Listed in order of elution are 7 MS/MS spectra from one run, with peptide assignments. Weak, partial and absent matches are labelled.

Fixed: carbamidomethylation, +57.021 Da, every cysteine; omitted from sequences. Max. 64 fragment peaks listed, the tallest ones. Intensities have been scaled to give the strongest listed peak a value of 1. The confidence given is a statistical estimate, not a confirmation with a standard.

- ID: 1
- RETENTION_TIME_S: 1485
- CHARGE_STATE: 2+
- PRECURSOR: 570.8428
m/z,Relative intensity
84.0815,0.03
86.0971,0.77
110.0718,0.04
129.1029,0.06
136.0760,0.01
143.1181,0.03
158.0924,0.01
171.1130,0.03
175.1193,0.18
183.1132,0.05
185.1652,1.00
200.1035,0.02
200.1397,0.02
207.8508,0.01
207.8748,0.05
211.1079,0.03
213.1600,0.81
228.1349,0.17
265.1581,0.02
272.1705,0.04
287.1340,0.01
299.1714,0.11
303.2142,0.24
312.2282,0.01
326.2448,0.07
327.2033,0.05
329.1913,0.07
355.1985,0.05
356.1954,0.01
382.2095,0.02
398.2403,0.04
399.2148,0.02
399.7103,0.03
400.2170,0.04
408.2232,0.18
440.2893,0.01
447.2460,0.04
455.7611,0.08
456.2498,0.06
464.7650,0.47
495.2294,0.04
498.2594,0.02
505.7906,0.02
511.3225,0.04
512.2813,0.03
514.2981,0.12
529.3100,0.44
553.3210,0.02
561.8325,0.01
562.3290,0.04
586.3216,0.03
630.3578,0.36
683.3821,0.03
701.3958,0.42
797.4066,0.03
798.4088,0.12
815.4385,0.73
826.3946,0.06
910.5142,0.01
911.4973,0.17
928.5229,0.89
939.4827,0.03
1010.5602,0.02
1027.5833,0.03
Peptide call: IVLNATPEKR
Estimated confidence: 50%
Other candidates: LVLNATPEKR (50%)
Leucine and isoleucine cannot be told apart here.
Precursor neutral mass: 1139.671 Da
Peak labels (best match): 175.1193 = y1; 303.2142 = y2; 529.3100 = y4; 630.3578 = y5; 701.3958 = y6; 815.4385 = y7; 408.2232 = y7²⁺; 928.5229 = y8; 464.7650 = y8²⁺; 1027.5833 = y9; 514.2981 = y9²⁺; 213.1600 = b2; 326.2448 = b3; 440.2893 = b4; 511.3225 = b5; 158.0924 = y1-NH3; 512.2813 = y4-NH3; 683.3821 = y6-H2O; 798.4088 = y7-NH3; 399.2148 = y7-H2O²⁺; 399.7103 = y7-NH3²⁺; 910.5142 = y8-H2O; 911.4973 = y8-NH3; 455.7611 = y8-H2O²⁺; 456.2498 = y8-NH3²⁺; 1010.5602 = y9-NH3; 505.7906 = y9-NH3²⁺; 185.1652 = a2; 561.8325 = parent-H2O²⁺; 562.3290 = parent-NH3²⁺; 200.1397 = internal-LN-CO; 228.1349 = internal-LN; 287.1340 = internal-NAT; 299.1714 = internal-LNA; 327.2033 = internal-VLN; 355.1985 = internal-PEK; 398.2403 = internal-VLNA; 400.2170 = internal-LNAT; 84.0815 = K-NH3 immonium; 86.0971 = L/I immonium

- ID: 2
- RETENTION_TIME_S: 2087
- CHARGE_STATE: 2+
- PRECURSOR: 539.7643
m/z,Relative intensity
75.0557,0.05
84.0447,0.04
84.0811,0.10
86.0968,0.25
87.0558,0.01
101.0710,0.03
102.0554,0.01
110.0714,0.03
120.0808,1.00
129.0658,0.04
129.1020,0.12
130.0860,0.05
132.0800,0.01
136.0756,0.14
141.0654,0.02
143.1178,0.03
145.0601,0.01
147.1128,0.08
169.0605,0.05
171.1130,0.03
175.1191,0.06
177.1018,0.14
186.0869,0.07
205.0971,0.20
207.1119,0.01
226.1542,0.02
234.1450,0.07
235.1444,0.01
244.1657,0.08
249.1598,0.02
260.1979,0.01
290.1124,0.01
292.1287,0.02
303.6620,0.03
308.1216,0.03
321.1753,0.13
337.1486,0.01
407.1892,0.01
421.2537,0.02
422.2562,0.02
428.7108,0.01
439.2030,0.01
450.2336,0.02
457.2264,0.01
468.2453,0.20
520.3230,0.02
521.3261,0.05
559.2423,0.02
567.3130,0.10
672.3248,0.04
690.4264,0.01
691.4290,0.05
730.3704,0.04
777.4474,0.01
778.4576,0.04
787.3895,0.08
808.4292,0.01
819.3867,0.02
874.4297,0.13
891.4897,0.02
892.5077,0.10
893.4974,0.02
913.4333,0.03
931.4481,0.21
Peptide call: FGSGYVFSSK
Estimated confidence: 99%
PTMs: none; Precursor error: +0.9 ppm; Backbone bonds with an ion: 9 of 9; Precursor neutral mass: 1077.514 Da
Peak labels: 147.1128 = y1; 234.1450 = y2; 321.1753 = y3; 468.2453 = y4; 567.3130 = y5; 730.3704 = y6; 874.4297 = y8; 931.4481 = y9; 205.0971 = b2; 292.1287 = b3; 129.1020 = y1-H2O; 130.0860 = y1-NH3; 450.2336 = y4-H2O; 428.7108 = y8-H2O²⁺; 913.4333 = y9-H2O; 457.2264 = y9-H2O²⁺; 177.1018 = a2; 145.0601 = internal-GS; 290.1124 = internal-SGY-H2O; 308.1216 = internal-SGY; 407.1892 = internal-SGYV; 84.0811 = K-NH3 immonium; 120.0808 = F immonium; 136.0756 = Y immonium

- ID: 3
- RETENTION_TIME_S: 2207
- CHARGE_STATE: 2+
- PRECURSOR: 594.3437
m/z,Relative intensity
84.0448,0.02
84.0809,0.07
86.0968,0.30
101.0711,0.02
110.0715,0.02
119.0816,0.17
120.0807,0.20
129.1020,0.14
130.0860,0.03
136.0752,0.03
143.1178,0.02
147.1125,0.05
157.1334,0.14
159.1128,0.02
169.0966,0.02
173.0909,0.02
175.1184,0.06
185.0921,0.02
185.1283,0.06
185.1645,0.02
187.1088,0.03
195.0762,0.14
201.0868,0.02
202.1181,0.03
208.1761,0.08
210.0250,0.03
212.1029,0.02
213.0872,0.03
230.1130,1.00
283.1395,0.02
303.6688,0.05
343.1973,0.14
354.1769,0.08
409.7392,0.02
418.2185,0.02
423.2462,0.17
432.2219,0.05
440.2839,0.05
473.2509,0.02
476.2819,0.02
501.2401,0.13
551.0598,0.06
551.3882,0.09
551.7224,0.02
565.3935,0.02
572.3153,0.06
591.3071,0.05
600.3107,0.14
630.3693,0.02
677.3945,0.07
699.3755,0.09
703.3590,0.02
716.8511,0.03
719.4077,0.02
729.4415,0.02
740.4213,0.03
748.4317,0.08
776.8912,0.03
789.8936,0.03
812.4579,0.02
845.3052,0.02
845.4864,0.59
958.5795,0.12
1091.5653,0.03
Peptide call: TQLPAGGAFVVK
Estimated confidence: 90%
PTMs: none; Precursor error: +1.5 ppm; Backbone bonds with an ion: 5 of 11; Precursor neutral mass: 1186.673 Da
Peak labels: 147.1125 = y1; 677.3945 = y7; 748.4317 = y8; 845.4864 = y9; 423.2462 = y9²⁺; 230.1130 = b2; 343.1973 = b3; 129.1020 = y1-H2O; 130.0860 = y1-NH3; 212.1029 = b2-H2O; 213.0872 = b2-NH3; 202.1181 = a2; 169.0966 = internal-PA; 283.1395 = internal-PAGG; 354.1769 = internal-PAGGA; 84.0448 = Q-NH3 immonium; 84.0809 = K-NH3 immonium; 86.0968 = L/I immonium; 101.0711 = Q immonium; 120.0807 = F immonium

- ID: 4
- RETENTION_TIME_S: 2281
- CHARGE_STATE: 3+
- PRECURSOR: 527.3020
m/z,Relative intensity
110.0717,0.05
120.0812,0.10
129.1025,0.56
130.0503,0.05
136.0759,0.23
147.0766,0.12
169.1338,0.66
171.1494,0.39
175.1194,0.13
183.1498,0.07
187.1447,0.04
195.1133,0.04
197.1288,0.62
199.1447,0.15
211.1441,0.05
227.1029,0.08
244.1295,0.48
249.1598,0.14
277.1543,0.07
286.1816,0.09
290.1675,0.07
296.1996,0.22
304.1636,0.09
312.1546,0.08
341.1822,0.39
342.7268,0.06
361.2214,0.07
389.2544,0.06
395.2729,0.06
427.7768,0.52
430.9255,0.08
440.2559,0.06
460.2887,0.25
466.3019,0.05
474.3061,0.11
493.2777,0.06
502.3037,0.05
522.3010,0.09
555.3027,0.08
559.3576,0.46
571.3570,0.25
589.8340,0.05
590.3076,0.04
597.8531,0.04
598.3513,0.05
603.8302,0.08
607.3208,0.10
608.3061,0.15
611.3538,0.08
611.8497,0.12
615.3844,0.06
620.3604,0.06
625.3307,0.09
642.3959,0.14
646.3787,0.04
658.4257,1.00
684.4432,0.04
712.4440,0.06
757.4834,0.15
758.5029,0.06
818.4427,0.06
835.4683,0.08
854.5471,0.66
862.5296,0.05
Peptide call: QGKPVDPLKYLPPQ
Estimated confidence: 90%
PTMs: none; Precursor error: +4.5 ppm; Backbone bonds with an ion: 5 of 13; Precursor neutral mass: 1578.884 Da
Peak labels: 147.0766 = y1; 244.1295 = y2; 341.1822 = y3; 625.3307 = b6; 835.4683 = b8; 620.3604 = b11²⁺; 130.0503 = y1-NH3; 227.1029 = y2-NH3; 493.2777 = b5-NH3; 607.3208 = b6-H2O; 608.3061 = b6-NH3; 304.1636 = b6-H2O²⁺; 818.4427 = b8-NH3; 555.3027 = b10-NH3²⁺; 611.3538 = b11-H2O²⁺; 611.8497 = b11-NH3²⁺; 312.1546 = internal-PVD; 502.3037 = internal-PLKY; 615.3844 = internal-PLKYL; 712.4440 = internal-PLKYLP; 136.0759 = Y immonium

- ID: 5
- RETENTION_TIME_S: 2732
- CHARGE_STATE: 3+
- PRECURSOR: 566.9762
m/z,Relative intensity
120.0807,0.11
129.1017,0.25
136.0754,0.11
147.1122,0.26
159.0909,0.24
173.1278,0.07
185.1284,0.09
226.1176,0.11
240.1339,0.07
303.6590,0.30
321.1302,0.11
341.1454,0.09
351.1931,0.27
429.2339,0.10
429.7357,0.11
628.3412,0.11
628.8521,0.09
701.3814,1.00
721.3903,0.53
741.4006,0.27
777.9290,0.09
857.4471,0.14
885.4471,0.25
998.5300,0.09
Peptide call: GSLWDRGILPQDTLK
Estimated confidence: 90%
PTMs: none; Precursor error: -1.9 ppm; Backbone bonds with an ion: 6 of 14; Precursor neutral mass: 1697.907 Da
Peak labels: 147.1122 = y1; 701.3814 = y6; 351.1931 = y6²⁺; 628.3412 = y11²⁺; 721.3903 = y12²⁺; 777.9290 = y13²⁺; 885.4471 = b8; 998.5300 = b9; 129.1017 = y1-H2O; 240.1339 = b3-H2O; 226.1176 = internal-PQ; 341.1454 = internal-PQD; 159.0909 = W immonium

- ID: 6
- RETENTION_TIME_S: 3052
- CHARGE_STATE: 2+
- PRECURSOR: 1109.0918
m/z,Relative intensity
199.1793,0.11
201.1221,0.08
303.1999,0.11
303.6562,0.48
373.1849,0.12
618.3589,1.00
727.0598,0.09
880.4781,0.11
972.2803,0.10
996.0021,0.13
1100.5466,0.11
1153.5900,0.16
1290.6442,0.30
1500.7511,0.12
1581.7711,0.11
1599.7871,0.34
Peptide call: IITTANDVVHSWYVPAFGVK
Estimated confidence: 90%
PTMs: none; Precursor error: +2.7 ppm; Backbone bonds with an ion: 7 of 19; Precursor neutral mass: 2216.169 Da
Peak labels: 303.1999 = y3; 618.3589 = y6; 880.4781 = y8; 1153.5900 = y10; 1290.6442 = y11; 996.0021 = y18²⁺; 1500.7511 = b13; 1599.7871 = b14; 1581.7711 = b14-H2O; 199.1793 = a2; 1100.5466 = parent-NH3²⁺; 373.1849 = internal-PAFG

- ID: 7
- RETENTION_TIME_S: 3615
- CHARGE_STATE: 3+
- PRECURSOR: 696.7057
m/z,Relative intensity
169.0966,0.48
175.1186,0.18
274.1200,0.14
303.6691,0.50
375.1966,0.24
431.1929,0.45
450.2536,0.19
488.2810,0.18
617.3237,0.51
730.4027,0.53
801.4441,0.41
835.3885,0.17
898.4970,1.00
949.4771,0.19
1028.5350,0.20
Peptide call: FGSLPFADLLEPAIEIAER
Estimated confidence: 90%
PTMs: none; Precursor error: +0.7 ppm; Backbone bonds with an ion: 8 of 18; Precursor neutral mass: 2087.095 Da
Peak labels: 175.1186 = y1; 375.1966 = y3; 488.2810 = y4; 617.3237 = y5; 730.4027 = y6; 801.4441 = y7; 898.4970 = y8; 835.3885 = b8; 274.1200 = b3-H2O; 169.0966 = internal-PA; 431.1929 = internal-PFAD

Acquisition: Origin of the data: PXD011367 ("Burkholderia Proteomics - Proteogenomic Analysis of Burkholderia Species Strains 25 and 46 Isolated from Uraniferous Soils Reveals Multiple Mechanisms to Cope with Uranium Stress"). The sample is from Burkholderia sp. H5.7(2011). Conditions of this sample: strain: SRS-46; genome: SAMN08567954; material: cells; treatment: uranyl nitrate; dose: 1000 µM uranium; time: 1 day; medium: 4 M medium with 0.04% yeast extract. The peptides result from digestion with trypsin. The instrument was Q Exactive.